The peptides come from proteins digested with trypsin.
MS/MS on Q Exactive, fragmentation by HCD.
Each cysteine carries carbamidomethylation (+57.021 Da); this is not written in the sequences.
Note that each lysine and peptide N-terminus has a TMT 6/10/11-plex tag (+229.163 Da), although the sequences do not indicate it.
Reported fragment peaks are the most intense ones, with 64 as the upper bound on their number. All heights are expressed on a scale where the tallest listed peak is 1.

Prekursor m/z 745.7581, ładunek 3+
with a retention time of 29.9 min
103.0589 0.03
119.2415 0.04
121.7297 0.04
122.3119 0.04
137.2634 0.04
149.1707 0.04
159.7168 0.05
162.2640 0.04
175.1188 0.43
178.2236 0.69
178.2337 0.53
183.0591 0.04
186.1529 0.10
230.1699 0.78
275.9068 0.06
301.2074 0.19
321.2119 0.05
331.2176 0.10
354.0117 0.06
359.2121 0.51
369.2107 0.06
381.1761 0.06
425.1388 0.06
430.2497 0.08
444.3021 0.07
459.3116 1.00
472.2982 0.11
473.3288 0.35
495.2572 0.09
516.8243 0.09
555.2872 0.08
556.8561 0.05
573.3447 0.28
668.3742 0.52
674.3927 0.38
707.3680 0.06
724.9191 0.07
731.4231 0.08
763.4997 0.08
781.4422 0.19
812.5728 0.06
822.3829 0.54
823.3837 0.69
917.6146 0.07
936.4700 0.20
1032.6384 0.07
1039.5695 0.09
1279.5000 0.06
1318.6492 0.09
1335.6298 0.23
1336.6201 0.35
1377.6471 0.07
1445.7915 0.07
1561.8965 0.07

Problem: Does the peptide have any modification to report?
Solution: Reportable modification: yes; deamidation on N10.

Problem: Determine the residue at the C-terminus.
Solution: That is lysine (K).

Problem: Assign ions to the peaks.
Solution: 473.3288 (y2+); 917.6146 (y4+); 459.3116 (y4++); 1032.6384 (y5+); 516.8243 (y5++); 1561.8965 (y10+); 781.4422 (y10++); 359.2121 (b1+); 472.2982 (b2+); 573.3447 (b3+); 674.3927 (b4+); 1318.6492 (b10+); 812.5728 (y3-H2O+); 331.2176 (a1+); 444.3021 (a2+); 230.1699 (tag ion)

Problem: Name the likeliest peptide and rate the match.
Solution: EITTPTETTN[+0.9840]SKPK
Certainty: firm